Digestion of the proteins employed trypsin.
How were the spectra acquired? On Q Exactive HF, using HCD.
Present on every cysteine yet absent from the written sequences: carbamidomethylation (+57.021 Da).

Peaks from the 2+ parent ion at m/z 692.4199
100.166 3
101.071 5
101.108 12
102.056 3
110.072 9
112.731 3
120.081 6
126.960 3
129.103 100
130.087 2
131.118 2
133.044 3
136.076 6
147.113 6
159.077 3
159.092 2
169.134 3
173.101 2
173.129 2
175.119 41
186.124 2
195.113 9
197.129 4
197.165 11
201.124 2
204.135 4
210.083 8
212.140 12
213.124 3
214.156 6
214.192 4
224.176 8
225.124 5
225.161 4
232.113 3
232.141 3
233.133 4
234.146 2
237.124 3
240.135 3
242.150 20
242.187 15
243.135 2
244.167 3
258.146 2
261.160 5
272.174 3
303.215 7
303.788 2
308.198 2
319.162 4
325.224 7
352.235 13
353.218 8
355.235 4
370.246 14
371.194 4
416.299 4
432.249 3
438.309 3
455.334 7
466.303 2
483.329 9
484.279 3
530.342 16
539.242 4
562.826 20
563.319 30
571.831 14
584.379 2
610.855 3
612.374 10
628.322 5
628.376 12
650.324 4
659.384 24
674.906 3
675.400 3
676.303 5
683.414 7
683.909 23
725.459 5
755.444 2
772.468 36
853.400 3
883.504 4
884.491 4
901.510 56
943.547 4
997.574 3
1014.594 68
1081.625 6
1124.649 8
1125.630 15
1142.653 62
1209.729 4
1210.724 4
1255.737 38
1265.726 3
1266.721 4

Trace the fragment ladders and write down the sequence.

The neutral mass calculated from the precursor m/z 692.4199 and charge 2+ is 1382.825 Da.

The y series is read from the C-terminus and starts from water plus a proton (19.018):
y1 175.119: +156.101 = R
y2 303.215: +128.096 = K
y3 416.299: +113.084 = L/I
y4 530.342: +114.043 = N
y5 659.384: +129.042 = E
y6 772.468: +113.084 = L/I
y7 901.510: +129.042 = E
y8 1014.594: +113.084 = L/I
y9 1142.653: +128.059 = Q
y10 1255.737: +113.084 = L/I
Gap between the last y ion and the whole peptide (MH+): 128.10 = K

Start at 1.007 (a proton) and follow the b series from the N-terminus:
b2 242.187: +241.180 = a gap that fits K + L/I (order open)
b3 370.246: +128.059 = Q
b4 483.329: +113.083 = L/I
b5 612.374: +129.045 = E
b6 725.459: +113.085 = L/I
b ion 1081.625: +356.166 = a stretch that the mass alone does not identify
b ion 1209.729: +128.104 = K
Beyond the last b ion, up to the whole peptide (MH+, less water): 156.09 = R

Matched peptide: KLQLEIENLKR. Calculated mass: 1382.825 Da. The steps do not tell L from I, so the letters chosen there are not shown by the ladders.

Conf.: 0.99
Interpreted peaks: Imm-Q = 101.071 | a_1 = 101.108 | Imm-E = 102.056 | y_1 = 175.119 | int(LQ-CO) = 214.156 | a_2 = 214.192 | b_2-H2O = 224.176 | int(LE-H2O) = 225.124 | b_2-NH3 = 225.161 | int(LQ) = 242.150 | b_2 = 242.187 | int(LE) = 243.135 | y_2 = 303.215 | b_3-H2O = 352.235 | b_3-NH3 = 353.218 | int(LQL) = 355.235 | b_3 = 370.246 | int(QLE) = 371.194 | y_3 = 416.299 | a_4 = 455.334 | b_4-NH3 = 466.303 | b_4 = 483.329 | int(LQLE) = 484.279 | y_4 = 530.342 | y_9-H2O++ = 562.826 | y_9-NH3++ = 563.319 | y_9++ = 571.831 | a_5 = 584.379 | b_5 = 612.374 | y_10++ = 628.376 | y_5 = 659.384 | precursor-H2O++ = 683.414 | precursor-NH3++ = 683.909 | b_6 = 725.459 | y_6-NH3 = 755.444 | y_6 = 772.468 | y_7-H2O = 883.504 | y_7-NH3 = 884.491 | y_7 = 901.510 | y_8-NH3 = 997.574 | y_8 = 1014.594 | b_9 = 1081.625 | y_9-H2O = 1124.649 | y_9-NH3 = 1125.630 | y_9 = 1142.653 | b_10 = 1209.729 | b_10 13C = 1210.724 | y_10 = 1255.737